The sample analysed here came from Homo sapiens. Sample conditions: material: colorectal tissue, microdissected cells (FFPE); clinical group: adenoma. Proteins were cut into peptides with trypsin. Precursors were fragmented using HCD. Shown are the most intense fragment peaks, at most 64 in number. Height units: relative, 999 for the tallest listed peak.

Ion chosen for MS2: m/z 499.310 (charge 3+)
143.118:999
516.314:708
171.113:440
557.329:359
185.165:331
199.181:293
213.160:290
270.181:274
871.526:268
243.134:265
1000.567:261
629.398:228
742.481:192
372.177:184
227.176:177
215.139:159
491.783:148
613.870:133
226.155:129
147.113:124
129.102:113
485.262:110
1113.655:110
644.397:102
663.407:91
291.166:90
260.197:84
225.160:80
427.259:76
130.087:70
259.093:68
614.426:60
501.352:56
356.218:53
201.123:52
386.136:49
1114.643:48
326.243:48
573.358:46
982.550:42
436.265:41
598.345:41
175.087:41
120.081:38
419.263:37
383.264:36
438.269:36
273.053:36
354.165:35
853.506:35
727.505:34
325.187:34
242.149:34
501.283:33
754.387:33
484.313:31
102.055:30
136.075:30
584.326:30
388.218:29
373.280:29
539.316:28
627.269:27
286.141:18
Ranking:
- GIVLLEELLPKGSK | very high, 99%
Modified residues: none
Molecular formula: C69H122N16O20
Monoisotopic mass: 1494.9021 Da
Matched intensity: 86%
Bond coverage: 11 of 13
Protein: Mitochondrial fission 1 protein (FIS1, Q9Y3D6)
Location: 54-67
Neutral mass: 1494.908 Da
Stretches of unproven order: G1-I2, G12-S13
Assignments: {"147.113": "y1", "291.166": "y3", "419.263": "y4", "516.314": "y5", "629.398": "y6", "742.481": "y7", "871.526": "y8", "436.265": "y8(2+)", "1000.567": "y9", "1113.655": "y10", "557.329": "y10(2+)", "613.870": "y11(2+)", "663.407": "y12(2+)", "171.113": "b2", "270.181": "b3", "383.264": "b4", "129.102": "y1-H2O", "130.087": "y1-NH3", "853.506": "y8-H2O", "427.259": "y8-H2O(2+)", "982.550": "y9-H2O", "491.783": "y9-H2O(2+)", "143.118": "a2", "185.165": "int IV-CO", "199.181": "int LL-CO", "213.160": "int IV", "215.139": "int LE-CO", "226.155": "int PK", "227.176": "int LL", "243.134": "int LE", "259.093": "int EE", "326.243": "int IVL", "354.165": "int LEE-H2O", "356.218": "int LLE", "372.177": "int LEE", "485.262": "int LLEE", "102.055": "immonium E"}